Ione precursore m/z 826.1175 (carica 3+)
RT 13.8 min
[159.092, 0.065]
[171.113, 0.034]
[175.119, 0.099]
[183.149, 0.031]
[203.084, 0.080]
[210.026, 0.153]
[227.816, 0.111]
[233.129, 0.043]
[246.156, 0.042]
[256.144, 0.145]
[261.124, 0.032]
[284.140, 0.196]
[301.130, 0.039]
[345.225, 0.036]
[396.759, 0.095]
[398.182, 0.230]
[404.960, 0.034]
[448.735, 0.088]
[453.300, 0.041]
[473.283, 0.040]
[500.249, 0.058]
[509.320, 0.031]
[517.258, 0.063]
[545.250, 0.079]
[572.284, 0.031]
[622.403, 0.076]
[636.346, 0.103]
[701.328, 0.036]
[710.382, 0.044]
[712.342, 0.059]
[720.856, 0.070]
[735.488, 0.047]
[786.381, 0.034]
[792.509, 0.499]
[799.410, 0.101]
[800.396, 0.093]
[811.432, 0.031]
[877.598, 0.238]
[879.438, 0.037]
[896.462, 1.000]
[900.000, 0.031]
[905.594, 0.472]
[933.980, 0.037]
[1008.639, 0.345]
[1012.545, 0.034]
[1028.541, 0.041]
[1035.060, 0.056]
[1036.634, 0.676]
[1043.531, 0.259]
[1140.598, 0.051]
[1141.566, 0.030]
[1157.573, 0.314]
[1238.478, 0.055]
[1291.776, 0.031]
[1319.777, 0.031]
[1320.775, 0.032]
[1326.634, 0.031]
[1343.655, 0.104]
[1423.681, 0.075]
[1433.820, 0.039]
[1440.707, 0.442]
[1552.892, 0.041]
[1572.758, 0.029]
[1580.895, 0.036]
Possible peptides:
  RPVGVLLGIMPWNFPYYQVAR, 0.70
  RPVGVILGIMPWNFPYYQVAR, 0.30
The sequence fits with Ile and with Leu.
Neutral mass: 2475.331 Da
Ion assignments for the leading candidate: {"159.092": "Imm-W", "171.113": "int. LG", "175.119": "y_1", "233.129": "int. PY-CO", "246.156": "y_2", "256.144": "int. PW-CO", "261.124": "int. PY", "284.140": "int. PW", "301.130": "int. WN", "345.225": "y_3", "396.759": "b_8^2", "398.182": "int. PWN", "448.735": "y_7^2", "453.300": "b_9^2", "473.283": "y_4", "509.320": "b_5", "545.250": "int. PWNF", "622.403": "b_6", "636.346": "y_5", "712.342": "y_11-NH3^2", "720.856": "y_11^2", "735.488": "b_7", "786.381": "y_12^2", "792.509": "b_8", "799.410": "y_6", "877.598": "a_9", "879.438": "y_7-NH3", "896.462": "y_7", "905.594": "b_9", "1008.639": "a_10", "1036.634": "b_10", "1043.531": "y_8", "1157.573": "y_9", "1291.776": "a_12", "1319.777": "b_12", "1320.775": "b_12 13C", "1326.634": "y_10-NH3", "1343.655": "y_10", "1423.681": "y_11-NH3", "1433.820": "b_13", "1440.707": "y_11"}

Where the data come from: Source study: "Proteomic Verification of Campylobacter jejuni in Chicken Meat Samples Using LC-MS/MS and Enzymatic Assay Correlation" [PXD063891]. Colonies lysed in urea or SDS loading buffer with heat, short SDS-PAGE stacking into one band, in-gel trypsin digestion, desalting; nanoLC C18 20-min gradient, Orbitrap Exploris 240 positive mode DDA. Recorded for this sample: material: bacterial colonies isolated from retail chicken meat; medium: selective agar, microaerobic, 37 °C; extract: whole-cell lysate, in-gel trypsin digest. Enzyme: trypsin. Run on Orbitrap Exploris 240.